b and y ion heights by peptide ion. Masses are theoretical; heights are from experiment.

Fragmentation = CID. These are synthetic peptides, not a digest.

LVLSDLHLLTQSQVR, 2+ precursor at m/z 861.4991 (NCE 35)
274.1874 <1> y2,
326.2438 <4> b3,
389.7265 <3> b7^2+,
402.2459 <5> y3,
413.2758 <1> b4,
416.2378 <1> y7^2+,
489.2780 <23> y4,
528.3028 <12> b5,
541.3093 <5> y9^2+,
553.3344 <5> b10^2+,
597.8513 <7> y10^2+,
617.3365 <23> y5,
641.3868 <8> b6,
655.3647 <4> y11^2+,
660.8797 <1> b12^2+,
698.8808 <15> y12^2+,
718.3842 <70> y6,
724.9090 <4> b13^2+,
755.4229 <57> y13^2+,
774.4432 <4> b14^2+,
778.4457 <39> b7,
804.9570 <8> y14^2+,
831.4683 <100> y7,
891.5298 <43> b8,
944.5524 <66> y8,
1004.6139 <36> b9,
1081.6113 <68> y9,
1105.6616 <8> b10,
1194.6953 <28> y10,
1233.7201 <9> b11,
1309.7223 <8> y11,
1320.7522 <3> b12,
1396.7543 <11> y12,
1448.8108 <3> b13,
1509.8384 <4> y13,
1547.8792 <8> b14

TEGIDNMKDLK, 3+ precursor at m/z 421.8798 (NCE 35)
231.0975 <14> b2,
260.1969 <23> y2,
375.2238 <2> y3,
401.2031 <4> b4,
432.2182 <2> y7^2+,
488.7602 <3> y8^2+,
503.3188 <41> y4,
517.2710 <100> y9^2+,
581.7922 <8> y10^2+

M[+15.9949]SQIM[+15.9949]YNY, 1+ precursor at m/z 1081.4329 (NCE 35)
363.1333 <7> b3,
459.1874 <4> y3,
476.2173 <16> b4,
606.2228 <27> y4,
623.2527 <38> b5,
719.3069 <16> y5,
786.3161 <69> b6,
847.3655 <14> y6,
900.3590 <100> b7,
934.3975 <2> y7

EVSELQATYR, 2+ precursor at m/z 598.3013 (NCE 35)
175.1190 <3> y1,
229.1183 <9> b2,
316.1503 <2> b3,
319.6665 <1> y5^2+,
338.1823 <43> y2,
376.2085 <3> y6^2+,
439.2299 <52> y3,
440.7298 <3> y7^2+,
445.1929 <5> b4,
484.2458 <25> y8^2+,
510.2671 <100> y4,
558.2770 <12> b5,
638.3256 <92> y5,
686.3356 <9> b6,
751.4097 <52> y6,
757.3727 <7> b7,
858.4203 <6> b8,
880.4523 <10> y7,
967.4843 <47> y8,
1021.4836 <2> b9